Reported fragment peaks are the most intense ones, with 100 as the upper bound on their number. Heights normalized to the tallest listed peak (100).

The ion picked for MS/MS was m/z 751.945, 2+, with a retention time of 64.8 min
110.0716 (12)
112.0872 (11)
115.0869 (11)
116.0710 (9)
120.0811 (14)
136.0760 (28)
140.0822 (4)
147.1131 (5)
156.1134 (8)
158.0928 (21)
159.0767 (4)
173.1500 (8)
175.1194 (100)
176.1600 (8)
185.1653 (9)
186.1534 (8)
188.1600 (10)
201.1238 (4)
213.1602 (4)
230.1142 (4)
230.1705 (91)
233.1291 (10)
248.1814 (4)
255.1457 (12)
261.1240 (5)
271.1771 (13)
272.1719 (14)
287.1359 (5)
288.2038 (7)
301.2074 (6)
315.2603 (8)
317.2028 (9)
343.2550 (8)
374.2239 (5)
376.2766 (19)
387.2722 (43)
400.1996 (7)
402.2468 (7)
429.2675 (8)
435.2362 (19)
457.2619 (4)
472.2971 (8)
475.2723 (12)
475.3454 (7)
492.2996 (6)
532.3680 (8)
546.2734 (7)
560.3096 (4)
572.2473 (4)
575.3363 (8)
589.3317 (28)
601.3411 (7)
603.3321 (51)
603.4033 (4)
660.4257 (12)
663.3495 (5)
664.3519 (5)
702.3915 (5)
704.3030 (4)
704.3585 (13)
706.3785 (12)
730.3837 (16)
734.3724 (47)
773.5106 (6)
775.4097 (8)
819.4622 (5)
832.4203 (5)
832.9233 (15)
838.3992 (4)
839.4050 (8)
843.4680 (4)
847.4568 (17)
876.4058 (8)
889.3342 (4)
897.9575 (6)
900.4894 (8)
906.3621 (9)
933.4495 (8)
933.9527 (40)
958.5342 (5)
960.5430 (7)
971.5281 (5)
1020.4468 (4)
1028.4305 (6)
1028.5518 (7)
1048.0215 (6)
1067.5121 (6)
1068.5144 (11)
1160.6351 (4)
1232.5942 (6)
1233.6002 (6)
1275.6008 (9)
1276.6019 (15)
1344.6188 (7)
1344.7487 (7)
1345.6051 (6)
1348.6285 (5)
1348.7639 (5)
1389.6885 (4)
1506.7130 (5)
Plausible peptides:
1. [TMT6plex]-IEEEIGAGVK[TMT6plex]	good
Monoisotopic mass: 1501.8758 Da
Matched intensity: 20%
Backbone bonds with an ion: 9 of 9
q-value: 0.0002
Source protein: Enolase (Eno, P15007)
Position in protein: 481-490
Organism: Drosophila melanogaster
What each peak is:
* 376.2766 = y1
* 475.3454 = y2
* 532.3680 = y3
* 603.4033 = y4
* 660.4257 = y5
* 773.5106 = y6
* 1160.6351 = y9
* 343.2550 = b1
* 472.2971 = b2
* 601.3411 = b3
* 730.3837 = b4
* 843.4680 = b5
* 900.4894 = b6
* 971.5281 = b7
* 1028.5518 = b8
* 315.2603 = a1
* 702.3915 = a4
* 230.1705 = whole tag

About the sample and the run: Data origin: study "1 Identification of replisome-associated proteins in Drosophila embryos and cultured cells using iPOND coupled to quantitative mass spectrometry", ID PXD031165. Source species: Drosophila melanogaster. Conditions of this sample: extract: iPOND streptavidin pull-down of EdU-labelled nascent chromatin; multiplexed conditions: EdU pulse and thymidine chase replicates. The proteins had been digested by trypsin. Peptide fragmentation: HCD.